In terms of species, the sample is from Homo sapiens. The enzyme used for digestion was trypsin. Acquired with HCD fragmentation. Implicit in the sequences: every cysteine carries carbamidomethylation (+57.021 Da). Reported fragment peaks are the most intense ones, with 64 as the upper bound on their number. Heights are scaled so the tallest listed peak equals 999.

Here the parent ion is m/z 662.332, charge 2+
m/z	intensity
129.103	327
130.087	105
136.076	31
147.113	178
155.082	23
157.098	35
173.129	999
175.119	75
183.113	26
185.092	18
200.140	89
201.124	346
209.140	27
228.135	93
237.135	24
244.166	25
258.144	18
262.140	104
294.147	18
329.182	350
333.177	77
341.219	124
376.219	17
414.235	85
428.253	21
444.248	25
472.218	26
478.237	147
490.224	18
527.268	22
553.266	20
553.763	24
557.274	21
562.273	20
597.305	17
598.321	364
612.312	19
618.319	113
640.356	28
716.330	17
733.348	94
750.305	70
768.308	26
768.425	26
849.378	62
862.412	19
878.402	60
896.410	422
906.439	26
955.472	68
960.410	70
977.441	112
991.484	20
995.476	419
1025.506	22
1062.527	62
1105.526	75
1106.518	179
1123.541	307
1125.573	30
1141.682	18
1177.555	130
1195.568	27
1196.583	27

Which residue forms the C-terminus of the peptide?
Lysine [K].

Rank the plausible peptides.
TVQVYDREADK, confident

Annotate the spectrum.
y1 +K	147.113
y2 +D	262.140
y3 +A	333.177
y5 +RE	618.319
y6 +D	733.348
y7 +Y	896.410
y8 +V	995.476
y9 +Q	1123.541
y9++	562.273
b2 +TV	201.124
b3 +Q	329.182
b4 +V	428.253
b8	991.484
b9 +A	1062.527
b10 +D	1177.555
y1-H2O	129.103
y1-NH3	130.087
y6-NH3	716.330
y7-H2O	878.402
y9-H2O	1105.526
y9-NH3	1106.518
y9-H2O++	553.266
y9-NH3++	553.763
b2-H2O	183.113
a2	173.129
VQ-CO internal	200.140
VQ internal	228.135
DREA internal	472.218
immonium Y	136.076

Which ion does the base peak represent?
The annotation at m/z 173.129 is a2, which stands for the first 2 residues (TV), charge 1+, minus CO.

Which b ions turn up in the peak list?
b2, b3, b4, b8, b9 and b10.

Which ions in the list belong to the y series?
y1, y2, y3, y5, y6, y7, y8 and y9.

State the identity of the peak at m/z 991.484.
m/z 991.484 is due to b8, that is, the first 8 residues (TVQVYDRE), charge 1+.